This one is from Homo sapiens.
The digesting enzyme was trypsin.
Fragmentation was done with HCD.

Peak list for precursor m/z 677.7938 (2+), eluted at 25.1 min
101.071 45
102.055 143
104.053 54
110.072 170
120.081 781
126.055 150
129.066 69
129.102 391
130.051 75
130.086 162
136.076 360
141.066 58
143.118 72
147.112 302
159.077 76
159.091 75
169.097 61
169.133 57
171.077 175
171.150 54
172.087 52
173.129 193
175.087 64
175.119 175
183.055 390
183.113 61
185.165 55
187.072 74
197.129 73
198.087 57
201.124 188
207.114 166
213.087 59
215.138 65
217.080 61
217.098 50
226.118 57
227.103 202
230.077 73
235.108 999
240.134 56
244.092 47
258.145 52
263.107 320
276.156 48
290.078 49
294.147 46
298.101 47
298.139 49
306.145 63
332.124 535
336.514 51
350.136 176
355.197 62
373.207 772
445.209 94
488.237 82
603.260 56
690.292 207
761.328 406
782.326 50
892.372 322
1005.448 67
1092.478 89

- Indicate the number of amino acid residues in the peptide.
  Residues: 12.

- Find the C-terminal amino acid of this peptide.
  The residue is lysine (K).

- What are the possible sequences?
    DFSLMASDDPEK: firm

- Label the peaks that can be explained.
  E immonium 102.055
M immonium 104.053
F immonium 120.081
y1-H2O+ 129.102
y1-NH3+ 130.086
int. AS-H2O 141.066
y1+ 147.112
int. AS 159.077
int. SL-CO 173.129
int. SL-H2O 183.113
int. SL 201.124
int. DP 213.087
int. PE 227.103
a2+ 235.108
y2-H2O+ 258.145
b2+ 263.107
y2+ 276.156
b3-H2O+ 332.124
b3+ 350.136
y3-H2O+ 355.197
y3+ 373.207
b4-H2O+ 445.209
y4+ 488.237
y5+ 603.260
y6+ 690.292
y7+ 761.328
y8+ 892.372
y9+ 1005.448
y10+ 1092.478

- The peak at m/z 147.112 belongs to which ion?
  That peak, m/z 147.112, is y1+: the last residue (K), charge 1+.